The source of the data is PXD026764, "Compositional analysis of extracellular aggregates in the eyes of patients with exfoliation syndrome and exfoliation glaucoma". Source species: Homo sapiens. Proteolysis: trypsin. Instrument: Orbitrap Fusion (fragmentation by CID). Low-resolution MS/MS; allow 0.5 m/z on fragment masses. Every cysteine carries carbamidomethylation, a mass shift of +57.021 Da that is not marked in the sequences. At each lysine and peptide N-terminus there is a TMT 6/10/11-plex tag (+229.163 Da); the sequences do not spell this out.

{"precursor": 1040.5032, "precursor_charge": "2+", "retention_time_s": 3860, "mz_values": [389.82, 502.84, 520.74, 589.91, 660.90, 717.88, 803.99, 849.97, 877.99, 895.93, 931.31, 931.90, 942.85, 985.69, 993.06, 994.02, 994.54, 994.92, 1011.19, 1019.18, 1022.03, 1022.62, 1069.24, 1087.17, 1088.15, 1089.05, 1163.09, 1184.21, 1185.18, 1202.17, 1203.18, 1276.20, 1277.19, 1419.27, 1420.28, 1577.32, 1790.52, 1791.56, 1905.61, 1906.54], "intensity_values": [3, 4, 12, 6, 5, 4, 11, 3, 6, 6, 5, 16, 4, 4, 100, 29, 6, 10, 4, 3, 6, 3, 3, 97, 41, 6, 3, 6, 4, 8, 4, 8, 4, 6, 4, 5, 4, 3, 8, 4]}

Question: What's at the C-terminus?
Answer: Arginine (R)

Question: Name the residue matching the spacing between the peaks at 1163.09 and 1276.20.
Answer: It works out to 113.11, which fits leucine or isoleucine (L/I) (residue mass 113.08).

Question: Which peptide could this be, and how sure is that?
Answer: CLSAGCDGLLGSGALEDR
Probability correct: 0.99

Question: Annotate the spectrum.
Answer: b1 (389.82), b2 (502.84), b3 (589.91), b4 (660.90), b5 (717.88), y8 (803.99), a6 (849.97), b6 (877.99), b7 (993.06), b7 isotope (994.02), a8 (1022.03), y11-H2O (1069.24), y11 (1087.17), y11 isotope (1088.15), b9 (1163.09), y12-H2O (1184.21), y12 (1202.17), y12 isotope (1203.18), b10 (1276.20), b10 isotope (1277.19), y14 (1419.27), b12 (1420.28), y16 (1577.32), b16 (1790.52), b16 isotope (1791.56), b17 (1905.61), b17 isotope (1906.54)

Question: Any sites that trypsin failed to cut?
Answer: Missed cleavages: none.